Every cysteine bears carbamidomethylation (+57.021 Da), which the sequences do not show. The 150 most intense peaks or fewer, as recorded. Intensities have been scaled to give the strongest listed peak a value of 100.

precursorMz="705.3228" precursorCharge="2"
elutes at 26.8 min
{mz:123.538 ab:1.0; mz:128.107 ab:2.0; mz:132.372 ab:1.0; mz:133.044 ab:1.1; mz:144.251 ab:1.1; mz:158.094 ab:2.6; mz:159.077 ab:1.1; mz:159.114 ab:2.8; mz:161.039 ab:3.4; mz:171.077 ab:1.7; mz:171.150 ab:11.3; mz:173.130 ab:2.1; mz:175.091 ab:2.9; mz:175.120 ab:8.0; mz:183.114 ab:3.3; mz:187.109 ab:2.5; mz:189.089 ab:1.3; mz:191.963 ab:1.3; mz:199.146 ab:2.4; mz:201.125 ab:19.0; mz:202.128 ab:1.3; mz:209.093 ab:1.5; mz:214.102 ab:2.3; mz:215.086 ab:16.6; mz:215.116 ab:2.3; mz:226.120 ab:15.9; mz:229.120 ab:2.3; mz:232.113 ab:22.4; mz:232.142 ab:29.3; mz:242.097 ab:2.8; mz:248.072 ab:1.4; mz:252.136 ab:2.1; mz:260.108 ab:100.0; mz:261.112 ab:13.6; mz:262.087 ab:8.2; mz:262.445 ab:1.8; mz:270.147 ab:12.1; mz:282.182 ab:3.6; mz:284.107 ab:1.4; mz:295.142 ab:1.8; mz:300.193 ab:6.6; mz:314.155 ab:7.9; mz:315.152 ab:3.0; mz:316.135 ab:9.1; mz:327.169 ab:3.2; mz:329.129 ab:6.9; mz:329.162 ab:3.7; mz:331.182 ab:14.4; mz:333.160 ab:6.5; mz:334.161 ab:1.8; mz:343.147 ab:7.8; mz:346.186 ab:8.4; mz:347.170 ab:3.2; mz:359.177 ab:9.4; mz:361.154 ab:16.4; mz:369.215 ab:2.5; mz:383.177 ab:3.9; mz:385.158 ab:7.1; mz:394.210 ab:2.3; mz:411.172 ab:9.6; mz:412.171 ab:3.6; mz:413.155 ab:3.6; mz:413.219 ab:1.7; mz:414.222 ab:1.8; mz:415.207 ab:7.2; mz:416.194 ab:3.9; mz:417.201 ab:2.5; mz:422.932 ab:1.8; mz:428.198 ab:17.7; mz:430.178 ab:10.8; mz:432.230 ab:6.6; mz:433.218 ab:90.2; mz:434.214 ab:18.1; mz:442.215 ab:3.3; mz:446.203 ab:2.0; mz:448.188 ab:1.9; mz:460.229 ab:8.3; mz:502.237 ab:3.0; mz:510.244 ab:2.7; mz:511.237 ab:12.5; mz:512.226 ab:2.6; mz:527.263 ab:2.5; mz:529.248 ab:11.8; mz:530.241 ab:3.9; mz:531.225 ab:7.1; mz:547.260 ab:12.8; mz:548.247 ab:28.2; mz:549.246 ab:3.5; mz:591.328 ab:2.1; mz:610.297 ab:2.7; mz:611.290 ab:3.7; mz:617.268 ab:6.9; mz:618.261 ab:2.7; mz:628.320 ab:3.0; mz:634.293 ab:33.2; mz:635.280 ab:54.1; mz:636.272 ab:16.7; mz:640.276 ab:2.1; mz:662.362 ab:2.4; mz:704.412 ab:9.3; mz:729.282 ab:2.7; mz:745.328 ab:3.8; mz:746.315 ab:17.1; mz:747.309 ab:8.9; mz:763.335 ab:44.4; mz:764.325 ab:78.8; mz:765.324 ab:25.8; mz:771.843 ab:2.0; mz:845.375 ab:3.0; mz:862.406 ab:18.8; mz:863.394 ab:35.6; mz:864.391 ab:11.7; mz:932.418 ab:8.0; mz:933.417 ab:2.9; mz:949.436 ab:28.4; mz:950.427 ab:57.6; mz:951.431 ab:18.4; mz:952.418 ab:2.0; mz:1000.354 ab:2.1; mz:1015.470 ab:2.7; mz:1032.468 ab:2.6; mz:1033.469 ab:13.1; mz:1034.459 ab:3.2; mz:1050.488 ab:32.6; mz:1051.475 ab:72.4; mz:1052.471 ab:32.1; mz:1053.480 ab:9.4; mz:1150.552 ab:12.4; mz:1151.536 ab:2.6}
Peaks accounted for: 133.044 (a1), 158.094 (y1-NH3), 159.114 (int SV-CO), 171.077 (int TS-H2O), 171.150 (int VV-CO), 173.130 (int VT-CO), 175.120 (y1), 183.114 (int VT-H2O), 187.109 (int SV), 189.089 (int TS), 199.146 (int VV), 201.125 (int VT), 202.128 (int VT isotope), 215.116 (y2-NH3), 229.120 (int VE), 232.113 (a2), 232.142 (y2), 242.097 (b2-H2O), 260.108 (b2), 261.112 (b2 isotope), 282.182 (int VVT-H2O), 300.193 (int VVT), 329.162 (y3-NH3), 331.182 (a3), 346.186 (y3), 359.177 (b3), 415.207 (y4-H2O), 416.194 (y4-NH3), 417.201 (int TSVE), 432.230 (a4), 433.218 (y4), 442.215 (b4-H2O), 460.229 (b4), 529.248 (b5-H2O), 530.241 (y5-H2O), 531.225 (y5-NH3), 547.260 (b5), 548.247 (y5), 549.246 (y5 isotope), 617.268 (y6-H2O), 628.320 (b6-H2O), 635.280 (y6), 746.315 (y7-H2O), 764.325 (y7), 765.324 (y7 isotope), 845.375 (y8-H2O), 862.406 (b8), 863.394 (y8), 864.391 (y8 isotope), 932.418 (y9-H2O), 933.417 (y9-H2O isotope), 950.427 (y9), 951.431 (y9 isotope), 1033.469 (y10-H2O), 1051.475 (y10), 1052.471 (y10 isotope), 1053.480 (y10 2nd isotope), 1150.552 (y11)
Best match: CVVTSVESN(+0.98)SNGR
Probability: 0.99
Modified residues: deamidation on N9 | Formula: C54H92N18O24S | Theoretical neutral mass: 1408.6253 Da | Share of listed intensity explained: 67% | Backbone bonds with an ion: 11 of 12 | Protein match: Pleckstrin (PLEK, P08567) | Stretches of unproven order: C1-V2

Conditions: Sample: Homo sapiens. Fragmentation by HCD.